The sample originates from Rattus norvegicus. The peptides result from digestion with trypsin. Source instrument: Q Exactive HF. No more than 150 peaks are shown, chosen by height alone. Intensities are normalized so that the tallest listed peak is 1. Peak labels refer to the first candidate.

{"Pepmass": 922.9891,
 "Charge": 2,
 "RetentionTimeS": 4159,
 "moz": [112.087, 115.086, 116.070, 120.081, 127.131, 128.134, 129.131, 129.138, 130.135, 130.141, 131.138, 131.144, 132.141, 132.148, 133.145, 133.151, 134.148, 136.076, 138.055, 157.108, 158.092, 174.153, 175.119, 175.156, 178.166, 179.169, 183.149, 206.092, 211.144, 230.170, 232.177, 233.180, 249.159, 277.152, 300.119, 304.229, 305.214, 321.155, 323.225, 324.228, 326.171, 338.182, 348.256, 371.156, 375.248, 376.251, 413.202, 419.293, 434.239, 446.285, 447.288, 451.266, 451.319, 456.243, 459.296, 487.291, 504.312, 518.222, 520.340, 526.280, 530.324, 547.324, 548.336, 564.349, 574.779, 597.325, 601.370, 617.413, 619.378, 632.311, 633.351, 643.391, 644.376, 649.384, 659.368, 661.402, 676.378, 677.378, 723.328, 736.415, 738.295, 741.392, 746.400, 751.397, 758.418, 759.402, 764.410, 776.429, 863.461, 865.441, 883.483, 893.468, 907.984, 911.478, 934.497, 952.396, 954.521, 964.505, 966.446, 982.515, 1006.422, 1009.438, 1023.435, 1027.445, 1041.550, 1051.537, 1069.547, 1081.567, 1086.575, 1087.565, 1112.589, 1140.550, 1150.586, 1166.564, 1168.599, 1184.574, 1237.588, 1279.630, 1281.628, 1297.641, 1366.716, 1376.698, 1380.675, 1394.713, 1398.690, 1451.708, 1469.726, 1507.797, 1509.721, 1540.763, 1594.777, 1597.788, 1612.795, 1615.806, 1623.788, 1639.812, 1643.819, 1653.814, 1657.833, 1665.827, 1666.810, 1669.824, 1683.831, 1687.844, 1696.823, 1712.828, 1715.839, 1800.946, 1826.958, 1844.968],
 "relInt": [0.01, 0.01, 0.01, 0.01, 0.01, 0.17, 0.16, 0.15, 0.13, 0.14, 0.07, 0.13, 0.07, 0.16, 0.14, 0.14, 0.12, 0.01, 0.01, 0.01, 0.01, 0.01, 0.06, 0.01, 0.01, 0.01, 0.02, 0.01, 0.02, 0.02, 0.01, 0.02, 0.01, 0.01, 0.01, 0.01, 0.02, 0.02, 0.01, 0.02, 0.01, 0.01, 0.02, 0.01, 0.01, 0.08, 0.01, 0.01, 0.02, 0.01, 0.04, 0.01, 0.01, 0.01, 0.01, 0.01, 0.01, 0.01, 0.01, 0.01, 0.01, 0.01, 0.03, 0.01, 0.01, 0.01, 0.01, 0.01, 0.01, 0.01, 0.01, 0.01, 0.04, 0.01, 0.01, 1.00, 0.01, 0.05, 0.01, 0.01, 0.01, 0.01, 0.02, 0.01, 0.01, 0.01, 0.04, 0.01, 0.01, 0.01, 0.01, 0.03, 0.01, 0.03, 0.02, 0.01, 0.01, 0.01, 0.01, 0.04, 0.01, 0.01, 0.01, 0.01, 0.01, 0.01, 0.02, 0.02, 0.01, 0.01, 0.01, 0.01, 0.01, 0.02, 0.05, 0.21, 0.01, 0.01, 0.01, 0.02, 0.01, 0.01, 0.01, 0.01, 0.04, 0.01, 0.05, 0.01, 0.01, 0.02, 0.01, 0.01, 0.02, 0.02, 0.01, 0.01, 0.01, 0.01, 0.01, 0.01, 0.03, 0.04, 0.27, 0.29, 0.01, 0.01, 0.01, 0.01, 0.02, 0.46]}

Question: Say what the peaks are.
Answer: y5 661.40 | p 1844.97 | b9 1184.57 | tag reporter 128.13 | tag reporter 132.15 | tag reporter 129.13 | tag reporter 129.14 | tag reporter 133.15 | tag reporter 133.15 | tag reporter 130.14 | tag reporter 130.14 | tag reporter 131.14 | tag reporter 134.15 | b1 376.25 | tag reporter 131.14 | tag reporter 132.14 | y1 175.12 | y13 1469.73 | y10 1168.60 | b4 677.38 | b2 447.29 | b5 764.41 | b7 982.52 | y12 1398.69 | y5-NH3 644.38 | b6 911.48 | b3 548.34 | b6-H2O 893.47 | y3-NH3 434.24 | a1 348.26 | b9-H2O 1166.56 | int. PIL 324.23 | intact tag 305.21 | y11 1297.64 | int. PI 211.14 | b5-H2O 746.40 | y2-NH3 321.16 | int. PI-CO 183.15 | y8 934.50 | b8 1069.55 | y9 1081.57 | y2 338.18 | y3 451.27 | Imm-F 120.08 | b10 1281.63 | a6 883.48 | y7 863.46 | b11 1394.71 | int. LY 277.15 | Imm-Y 136.08 | y6 776.43 | a4 649.38 | y1-NH3 158.09 | int. LY-CO 249.16 | y6-NH3 759.40 | a2 419.29 | int. PILY 487.29 | b8-H2O 1051.54 | y6-H2O 758.42 | a5 736.42 | a3 520.34 | b4-H2O 659.37 | y11-H2O 1279.63 | b12 1507.80 | Imm-R-NH3 112.09 | y12-H2O 1380.68 | a7 954.52 | int. DPI 326.17 | b3-H2O 530.32 | y13-H2O 1451.71 | y1-H2O 157.11 | int. SDP 300.12 | tag reporter 127.13 | b11-H2O 1376.70 | y4 564.35 | a11 1366.72 | a8 1041.55 | y4-NH3 547.32 | b7-H2O 964.51 | y10-H2O 1150.59 | int. SDPI 413.20 | int. ASDP 371.16

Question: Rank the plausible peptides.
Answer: [+304.2071]-AATESFASDPILYR
Confidence in the match: 99%

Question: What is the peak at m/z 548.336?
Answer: Ion: b3. m/z: 548.336. Corresponds to the first 3 residues (AAT), charge 1+.

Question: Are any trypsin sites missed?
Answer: No site was missed.